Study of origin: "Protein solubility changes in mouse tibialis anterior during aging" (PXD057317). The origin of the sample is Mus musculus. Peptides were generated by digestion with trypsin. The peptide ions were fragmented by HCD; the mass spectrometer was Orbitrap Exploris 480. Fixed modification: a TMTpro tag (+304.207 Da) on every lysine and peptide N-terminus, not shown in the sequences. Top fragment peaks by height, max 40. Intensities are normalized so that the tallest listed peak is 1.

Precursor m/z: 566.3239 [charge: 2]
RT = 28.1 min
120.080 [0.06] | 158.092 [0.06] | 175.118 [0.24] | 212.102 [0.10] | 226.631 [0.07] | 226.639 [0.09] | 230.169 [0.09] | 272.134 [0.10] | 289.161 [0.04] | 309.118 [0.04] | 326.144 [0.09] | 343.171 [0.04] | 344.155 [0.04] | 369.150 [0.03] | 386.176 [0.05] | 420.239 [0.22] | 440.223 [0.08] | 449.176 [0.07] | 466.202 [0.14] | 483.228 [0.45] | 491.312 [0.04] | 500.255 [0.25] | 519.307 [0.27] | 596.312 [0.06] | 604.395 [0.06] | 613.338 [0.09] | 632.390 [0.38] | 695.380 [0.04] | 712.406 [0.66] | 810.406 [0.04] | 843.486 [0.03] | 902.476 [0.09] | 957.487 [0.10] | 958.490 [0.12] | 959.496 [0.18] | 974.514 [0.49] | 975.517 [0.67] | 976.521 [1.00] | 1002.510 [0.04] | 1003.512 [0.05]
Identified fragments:
m/z 175.118: y1
m/z 289.161: y2
m/z 500.255: y4
m/z 613.338: y5
m/z 712.406: y6
m/z 420.239: b1
m/z 519.307: b2
m/z 632.390: b3
m/z 843.486: b5
m/z 158.092: y1-NH3
m/z 272.134: y2-NH3
m/z 386.176: y3-NH3
m/z 483.228: y4-NH3
m/z 596.312: y5-NH3
m/z 695.380: y6-NH3
m/z 491.312: a2
m/z 604.395: a3
m/z 212.102: PN internal
m/z 326.144: PNN internal
Top hit: DVLPNNR (0.99)
Calculated monoisotopic mass: 1130.6369 Da; Bonds covered: 5 of 6; Protein match: Tripeptidyl-peptidase 2 (Tpp2, Q64514); Position in protein: 811-817; Order not shown by the fragments: P4-N5